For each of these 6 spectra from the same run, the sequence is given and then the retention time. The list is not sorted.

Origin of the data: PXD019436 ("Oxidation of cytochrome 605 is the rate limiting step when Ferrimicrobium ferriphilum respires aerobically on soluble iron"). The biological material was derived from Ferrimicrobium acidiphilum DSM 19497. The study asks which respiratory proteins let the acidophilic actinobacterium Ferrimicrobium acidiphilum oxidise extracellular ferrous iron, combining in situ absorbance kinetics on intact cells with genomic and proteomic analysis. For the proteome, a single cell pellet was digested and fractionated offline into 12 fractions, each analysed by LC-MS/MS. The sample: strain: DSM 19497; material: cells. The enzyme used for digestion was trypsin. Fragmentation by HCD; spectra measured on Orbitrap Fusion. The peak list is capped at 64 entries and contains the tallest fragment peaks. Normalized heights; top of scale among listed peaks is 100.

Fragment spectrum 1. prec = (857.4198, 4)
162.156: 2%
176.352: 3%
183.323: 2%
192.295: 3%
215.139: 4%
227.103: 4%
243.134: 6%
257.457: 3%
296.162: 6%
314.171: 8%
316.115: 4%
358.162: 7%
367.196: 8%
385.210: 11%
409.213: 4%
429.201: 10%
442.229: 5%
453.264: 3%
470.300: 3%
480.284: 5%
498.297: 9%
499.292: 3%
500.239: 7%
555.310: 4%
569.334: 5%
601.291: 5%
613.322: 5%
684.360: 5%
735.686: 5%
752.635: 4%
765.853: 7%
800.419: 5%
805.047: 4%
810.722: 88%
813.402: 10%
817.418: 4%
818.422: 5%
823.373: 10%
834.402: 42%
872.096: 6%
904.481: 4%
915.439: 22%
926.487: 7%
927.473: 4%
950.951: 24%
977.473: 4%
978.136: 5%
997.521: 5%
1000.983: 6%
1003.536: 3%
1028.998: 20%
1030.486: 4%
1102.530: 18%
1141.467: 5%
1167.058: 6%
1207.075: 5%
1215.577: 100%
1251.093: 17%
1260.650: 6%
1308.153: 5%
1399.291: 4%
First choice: ELAALADELAPEFGVALADEGHGFADGSGSRPTR - 99%
Peak assignments:
162.156: 2% (?)
176.352: 3% (?)
183.323: 2% (?)
192.295: 3% (?)
215.139: 4% (a2)
227.103: 4% (int(PE))
243.134: 6% (b2)
257.457: 3% (?)
296.162: 6% (b3-H2O)
314.171: 8% (b3)
316.115: 4% (int(ADE))
358.162: 7% (int(DEL))
367.196: 8% (b4-H2O)
385.210: 11% (b4)
409.213: 4% (y8^2)
429.201: 10% (int(LADE))
442.229: 5% (?)
453.264: 3% (?)
470.300: 3% (a5)
480.284: 5% (b5-H2O)
498.297: 9% (b5)
499.292: 3% (?)
500.239: 7% (?)
555.310: 4% (?)
569.334: 5% (b6)
601.291: 5% (?)
613.322: 5% (?)
684.360: 5% (b7)
735.686: 5% (?)
752.635: 4% (?)
765.853: 7% (y15^2)
800.419: 5% (?)
805.047: 4% (?)
810.722: 88% (y24^3)
813.402: 10% (b8)
817.418: 4% (?)
818.422: 5% (?)
823.373: 10% (y16^2)
834.402: 42% (y25^3)
872.096: 6% (y26^3)
904.481: 4% (?)
915.439: 22% (y18^2)
926.487: 7% (b9)
927.473: 4% (?)
950.951: 24% (y19^2)
977.473: 4% (?)
978.136: 5% (?)
997.521: 5% (b10)
1000.983: 6% (?)
1003.536: 3% (?)
1028.998: 20% (y21^2)
1030.486: 4% (?)
1102.530: 18% (y22^2)
1141.467: 5% (?)
1167.058: 6% (y23^2)
1207.075: 5% (y24-NH3^2)
1215.577: 100% (y24^2)
1251.093: 17% (y25^2)
1260.650: 6% (?)
1308.153: 5% (?)
1399.291: 4% (?)
RT: 41.8 min

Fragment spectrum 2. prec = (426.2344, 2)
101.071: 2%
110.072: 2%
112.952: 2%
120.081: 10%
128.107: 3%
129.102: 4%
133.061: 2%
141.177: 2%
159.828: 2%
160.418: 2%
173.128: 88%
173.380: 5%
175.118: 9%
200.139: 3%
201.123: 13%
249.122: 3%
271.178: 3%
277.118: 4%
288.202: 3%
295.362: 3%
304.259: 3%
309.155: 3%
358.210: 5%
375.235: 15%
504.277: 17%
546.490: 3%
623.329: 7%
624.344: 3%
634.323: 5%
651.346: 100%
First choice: TVFESLR - 99%
Peak assignments:
101.071: 2% (?)
110.072: 2% (?)
112.952: 2% (?)
120.081: 10% (immonium F)
128.107: 3% (?)
129.102: 4% (?)
133.061: 2% (?)
141.177: 2% (?)
159.828: 2% (?)
160.418: 2% (?)
173.128: 88% (a2)
173.380: 5% (?)
175.118: 9% (y1)
200.139: 3% (?)
201.123: 13% (b2)
249.122: 3% (int(FE-CO))
271.178: 3% (y2-NH3)
277.118: 4% (int(FE))
288.202: 3% (y2)
295.362: 3% (?)
304.259: 3% (?)
309.155: 3% (?)
358.210: 5% (y3-NH3)
375.235: 15% (y3)
504.277: 17% (y4)
546.490: 3% (?)
623.329: 7% (?)
624.344: 3% (?)
634.323: 5% (y5-NH3)
651.346: 100% (y5)
RT: 26.6 min

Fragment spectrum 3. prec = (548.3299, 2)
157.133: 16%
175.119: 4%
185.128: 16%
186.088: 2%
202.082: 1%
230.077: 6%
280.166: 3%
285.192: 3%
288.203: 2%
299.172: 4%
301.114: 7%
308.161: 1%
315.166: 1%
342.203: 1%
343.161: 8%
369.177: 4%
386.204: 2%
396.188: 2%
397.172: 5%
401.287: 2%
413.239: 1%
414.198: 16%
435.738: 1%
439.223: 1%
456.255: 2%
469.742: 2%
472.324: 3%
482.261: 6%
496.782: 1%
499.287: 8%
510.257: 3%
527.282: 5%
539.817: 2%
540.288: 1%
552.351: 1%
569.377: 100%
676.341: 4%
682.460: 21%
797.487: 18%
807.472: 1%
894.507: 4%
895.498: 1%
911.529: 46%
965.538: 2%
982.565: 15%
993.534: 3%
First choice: LANDLPALIR - 99%
Peak assignments:
157.133: 16% (a2)
175.119: 4% (y1)
185.128: 16% (b2)
186.088: 2% (int(AN))
202.082: 1% (int(ND-CO))
230.077: 6% (int(ND))
280.166: 3% (?)
285.192: 3% (y5^2)
288.203: 2% (y2)
299.172: 4% (b3)
301.114: 7% (int(AND))
308.161: 1% (?)
315.166: 1% (?)
342.203: 1% (?)
343.161: 8% (int(NDL))
369.177: 4% (?)
386.204: 2% (a4)
396.188: 2% (b4-H2O)
397.172: 5% (b4-NH3)
401.287: 2% (y3)
413.239: 1% (?)
414.198: 16% (b4)
435.738: 1% (?)
439.223: 1% (?)
456.255: 2% (?)
469.742: 2% (?)
472.324: 3% (y4)
482.261: 6% (?)
496.782: 1% (?)
499.287: 8% (a5)
510.257: 3% (b5-NH3)
527.282: 5% (b5)
539.817: 2% (p-NH3^2)
540.288: 1% (?)
552.351: 1% (y5-NH3)
569.377: 100% (y5)
676.341: 4% (?)
682.460: 21% (y6)
797.487: 18% (y7)
807.472: 1% (?)
894.507: 4% (y8-NH3)
895.498: 1% (?)
911.529: 46% (y8)
965.538: 2% (y9-NH3)
982.565: 15% (y9)
993.534: 3% (?)
RT: 32.8 min

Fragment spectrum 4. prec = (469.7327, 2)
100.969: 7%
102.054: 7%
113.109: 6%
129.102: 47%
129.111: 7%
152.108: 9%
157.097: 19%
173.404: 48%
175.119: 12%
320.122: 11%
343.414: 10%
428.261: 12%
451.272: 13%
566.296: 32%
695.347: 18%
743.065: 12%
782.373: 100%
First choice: GVSEDIYR - 99%
Peak assignments:
100.969: 7% (?)
102.054: 7% (immonium E)
113.109: 6% (?)
129.102: 47% (a2)
129.111: 7% (?)
152.108: 9% (?)
157.097: 19% (b2)
173.404: 48% (?)
175.119: 12% (y1)
320.122: 11% (?)
343.414: 10% (?)
428.261: 12% (?)
451.272: 13% (y3)
566.296: 32% (y4)
695.347: 18% (y5)
743.065: 12% (?)
782.373: 100% (y6)
RT: 26.1 min

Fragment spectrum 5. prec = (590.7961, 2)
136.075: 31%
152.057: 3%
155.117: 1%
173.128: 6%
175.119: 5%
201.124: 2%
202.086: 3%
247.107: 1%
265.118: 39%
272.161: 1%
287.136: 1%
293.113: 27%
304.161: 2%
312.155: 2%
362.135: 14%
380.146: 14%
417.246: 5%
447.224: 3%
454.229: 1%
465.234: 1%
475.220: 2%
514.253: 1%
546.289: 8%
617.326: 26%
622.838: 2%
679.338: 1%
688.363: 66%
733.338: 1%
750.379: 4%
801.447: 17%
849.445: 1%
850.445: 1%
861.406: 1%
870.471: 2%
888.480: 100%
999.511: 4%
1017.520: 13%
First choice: YESIAAEIER - 99%
Peak assignments:
136.075: 31% (immonium Y)
152.057: 3% (?)
155.117: 1% (?)
173.128: 6% (int(SI-CO))
175.119: 5% (y1)
201.124: 2% (int(SI))
202.086: 3% (?)
247.107: 1% (?)
265.118: 39% (a2)
272.161: 1% (int(SIA))
287.136: 1% (y2-NH3)
293.113: 27% (b2)
304.161: 2% (y2)
312.155: 2% (?)
362.135: 14% (b3-H2O)
380.146: 14% (b3)
417.246: 5% (y3)
447.224: 3% (?)
454.229: 1% (?)
465.234: 1% (?)
475.220: 2% (b4-H2O)
514.253: 1% (?)
546.289: 8% (y4)
617.326: 26% (y5)
622.838: 2% (?)
679.338: 1% (?)
688.363: 66% (y6)
733.338: 1% (?)
750.379: 4% (?)
801.447: 17% (y7)
849.445: 1% (?)
850.445: 1% (?)
861.406: 1% (?)
870.471: 2% (y8-H2O)
888.480: 100% (y8)
999.511: 4% (y9-H2O)
1017.520: 13% (y9)
RT: 30.3 min

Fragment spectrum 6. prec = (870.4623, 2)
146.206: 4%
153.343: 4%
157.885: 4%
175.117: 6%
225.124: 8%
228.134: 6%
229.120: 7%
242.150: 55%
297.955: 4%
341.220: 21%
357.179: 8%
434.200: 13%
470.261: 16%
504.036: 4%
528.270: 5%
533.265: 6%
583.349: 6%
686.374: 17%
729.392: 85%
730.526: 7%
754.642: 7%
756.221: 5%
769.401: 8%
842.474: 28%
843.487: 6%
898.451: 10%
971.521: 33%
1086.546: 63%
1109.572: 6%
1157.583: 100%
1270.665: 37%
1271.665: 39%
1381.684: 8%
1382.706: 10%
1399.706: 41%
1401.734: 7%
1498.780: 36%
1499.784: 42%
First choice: LQVELADELPVVSGDR - 99%
Peak assignments:
146.206: 4% (?)
153.343: 4% (?)
157.885: 4% (?)
175.117: 6% (y1)
225.124: 8% (b2-NH3)
228.134: 6% (int(QV))
229.120: 7% (int(VE))
242.150: 55% (b2)
297.955: 4% (?)
341.220: 21% (b3)
357.179: 8% (int(QVE))
434.200: 13% (y4)
470.261: 16% (b4)
504.036: 4% (?)
528.270: 5% (?)
533.265: 6% (y5)
583.349: 6% (b5)
686.374: 17% (?)
729.392: 85% (y7)
730.526: 7% (?)
754.642: 7% (?)
756.221: 5% (?)
769.401: 8% (b7)
842.474: 28% (y8)
843.487: 6% (?)
898.451: 10% (b8)
971.521: 33% (y9)
1086.546: 63% (y10)
1109.572: 6% (?)
1157.583: 100% (y11)
1270.665: 37% (y12)
1271.665: 39% (y12 iso1)
1381.684: 8% (y13-H2O)
1382.706: 10% (?)
1399.706: 41% (y13)
1401.734: 7% (?)
1498.780: 36% (y14)
1499.784: 42% (y14 iso1)
RT: 37.4 min